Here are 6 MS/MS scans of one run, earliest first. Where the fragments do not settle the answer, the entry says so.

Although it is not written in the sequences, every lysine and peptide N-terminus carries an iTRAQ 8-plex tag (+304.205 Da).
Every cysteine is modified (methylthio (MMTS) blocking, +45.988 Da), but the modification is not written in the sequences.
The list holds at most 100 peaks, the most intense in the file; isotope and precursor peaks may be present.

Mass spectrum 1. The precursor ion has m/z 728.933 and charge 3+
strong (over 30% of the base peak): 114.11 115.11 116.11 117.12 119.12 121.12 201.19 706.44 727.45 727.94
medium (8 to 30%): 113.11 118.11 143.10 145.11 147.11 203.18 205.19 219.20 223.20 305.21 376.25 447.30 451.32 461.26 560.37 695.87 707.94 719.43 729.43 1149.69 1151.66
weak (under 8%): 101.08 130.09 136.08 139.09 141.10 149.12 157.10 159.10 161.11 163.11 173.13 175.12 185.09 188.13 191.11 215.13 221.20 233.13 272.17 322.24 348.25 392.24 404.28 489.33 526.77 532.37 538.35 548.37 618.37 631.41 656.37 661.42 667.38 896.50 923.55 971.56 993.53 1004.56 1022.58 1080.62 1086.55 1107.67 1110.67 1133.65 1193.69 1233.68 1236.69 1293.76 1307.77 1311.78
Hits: no confident match
Measured neutral mass: 2183.777 Da

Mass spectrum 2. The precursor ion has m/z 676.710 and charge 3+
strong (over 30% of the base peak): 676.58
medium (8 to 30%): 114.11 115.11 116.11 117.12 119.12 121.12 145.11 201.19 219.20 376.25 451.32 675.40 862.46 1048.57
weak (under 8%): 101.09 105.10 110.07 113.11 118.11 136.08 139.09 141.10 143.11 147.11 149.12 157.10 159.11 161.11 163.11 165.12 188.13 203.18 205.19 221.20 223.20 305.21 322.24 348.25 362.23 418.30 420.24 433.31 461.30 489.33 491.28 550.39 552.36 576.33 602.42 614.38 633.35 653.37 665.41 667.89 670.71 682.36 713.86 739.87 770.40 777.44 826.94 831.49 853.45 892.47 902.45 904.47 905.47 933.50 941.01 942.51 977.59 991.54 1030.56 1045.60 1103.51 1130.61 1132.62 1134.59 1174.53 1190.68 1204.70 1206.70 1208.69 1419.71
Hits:
1. AILSSSNRDDDVK [85%]
2. none of these [15%]
Bond coverage: 6 of 12
Measured neutral mass: 2027.108 Da
Peak labels:
reporter: 113.11
reporter: 114.11
reporter: 115.11
reporter: 116.11
reporter: 117.12
reporter: 118.11
reporter: 119.12
intact tag: 305.21
a1: 348.25
b1: 376.25
y1-H2O: 433.31
y1: 451.32
b2: 489.33
y2: 550.39
b3: 602.42
y3: 665.41
p-H2O+++: 670.71
b10++: 682.36
y10++: 713.86
b11++: 739.87
y11++: 770.40
y12++: 826.94

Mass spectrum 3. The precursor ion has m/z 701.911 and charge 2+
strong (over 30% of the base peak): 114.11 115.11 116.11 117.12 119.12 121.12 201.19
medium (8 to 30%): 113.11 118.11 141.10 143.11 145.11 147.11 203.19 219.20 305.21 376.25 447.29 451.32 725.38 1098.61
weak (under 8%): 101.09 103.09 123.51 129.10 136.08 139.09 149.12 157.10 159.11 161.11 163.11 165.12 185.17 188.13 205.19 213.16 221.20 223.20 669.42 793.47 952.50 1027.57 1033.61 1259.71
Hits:
1. AAYDINK [65%]
2. none of these [35%]
Measured neutral mass: 1401.807 Da
Peak labels:
reporter: 113.11
reporter: 114.11
reporter: 115.11
reporter: 116.11
reporter: 117.12
reporter: 118.11
reporter: 119.12
Imm-Y: 136.08
intact tag: 305.21
b1: 376.25
b2: 447.29
y1: 451.32
b4: 725.38
y4: 793.47
b6: 952.50
y6: 1027.57

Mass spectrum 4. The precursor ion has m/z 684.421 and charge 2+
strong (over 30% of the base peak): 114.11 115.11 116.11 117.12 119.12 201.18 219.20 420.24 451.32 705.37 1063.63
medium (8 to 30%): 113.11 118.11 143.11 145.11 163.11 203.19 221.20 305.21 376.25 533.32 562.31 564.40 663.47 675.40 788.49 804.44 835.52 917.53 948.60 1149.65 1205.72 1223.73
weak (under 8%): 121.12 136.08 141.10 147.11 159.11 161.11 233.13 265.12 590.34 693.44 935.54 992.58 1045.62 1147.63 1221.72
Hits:
1. DLDGVLK [50%]
2. DLGDVLK [15%]
3. none of these [35%]
These differ by one swap of neighbours.
Measured neutral mass: 1366.827 Da
Peak labels (top candidate):
reporter: 113.11
reporter: 114.11
reporter: 115.11
reporter: 116.11
reporter: 117.12
reporter: 118.11
reporter: 119.12
intact tag: 305.21
b1: 420.24
y1: 451.32
b2: 533.32
y2: 564.40
y3: 663.47
b4: 705.37
b5: 804.44
y5: 835.52
b6: 917.53
y6: 948.60

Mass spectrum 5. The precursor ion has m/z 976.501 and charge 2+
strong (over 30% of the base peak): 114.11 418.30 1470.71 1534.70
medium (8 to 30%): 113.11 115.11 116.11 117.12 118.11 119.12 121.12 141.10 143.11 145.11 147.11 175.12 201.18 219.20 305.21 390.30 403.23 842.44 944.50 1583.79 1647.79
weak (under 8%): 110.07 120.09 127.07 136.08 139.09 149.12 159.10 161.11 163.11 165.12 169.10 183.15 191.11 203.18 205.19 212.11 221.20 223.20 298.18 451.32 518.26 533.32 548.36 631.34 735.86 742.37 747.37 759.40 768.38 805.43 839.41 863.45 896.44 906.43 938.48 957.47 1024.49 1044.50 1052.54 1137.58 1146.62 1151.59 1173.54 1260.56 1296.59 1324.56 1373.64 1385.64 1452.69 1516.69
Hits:
1. IPLSESDM[+15.9949]QLDLDR [98%]
Bond coverage: 8 of 13
Protein: Chorismate synthase (LLUT_LOCUS1686, A0AAV1VUU4)
Measured neutral mass: 1950.987 Da
Peak labels:
reporter: 113.11
reporter: 114.11
reporter: 115.11
reporter: 116.11
reporter: 117.12
reporter: 118.11
reporter: 119.12
y1: 175.12
internal PLS: 298.18
intact tag: 305.21
a1: 390.30
y3: 403.23
b1: 418.30
y4: 518.26
y5: 631.34
y6-NH3: 742.37
y6: 759.40
y7-CH4SO: 842.44
y7: 906.43
p-CH4SO++: 944.50
y8-CH4SO: 957.47
y10-CH4SO: 1173.54
y11-CH4SO: 1260.56
y11: 1324.56
y13-CH4SO: 1470.71
y13-H2O: 1516.69
y13: 1534.70

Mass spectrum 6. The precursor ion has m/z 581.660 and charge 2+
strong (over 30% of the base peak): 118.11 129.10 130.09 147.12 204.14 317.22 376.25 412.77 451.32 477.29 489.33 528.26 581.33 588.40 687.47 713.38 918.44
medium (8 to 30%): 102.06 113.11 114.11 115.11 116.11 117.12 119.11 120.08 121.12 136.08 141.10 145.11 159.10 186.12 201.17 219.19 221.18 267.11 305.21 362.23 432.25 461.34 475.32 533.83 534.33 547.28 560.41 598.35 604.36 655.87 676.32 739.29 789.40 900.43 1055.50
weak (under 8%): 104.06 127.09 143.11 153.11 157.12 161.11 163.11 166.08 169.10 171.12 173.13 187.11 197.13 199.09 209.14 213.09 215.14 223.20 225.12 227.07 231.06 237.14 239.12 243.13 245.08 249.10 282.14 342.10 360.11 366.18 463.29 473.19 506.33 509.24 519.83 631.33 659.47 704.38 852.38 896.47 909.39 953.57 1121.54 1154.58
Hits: none found
Measured neutral mass: 1161.305 Da

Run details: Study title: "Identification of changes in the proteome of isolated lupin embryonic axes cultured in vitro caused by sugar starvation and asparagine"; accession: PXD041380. Species in the dataset: Lupinus albus and Lupinus mutabilis. Cleaved with trypsin. Measured on Q Exactive.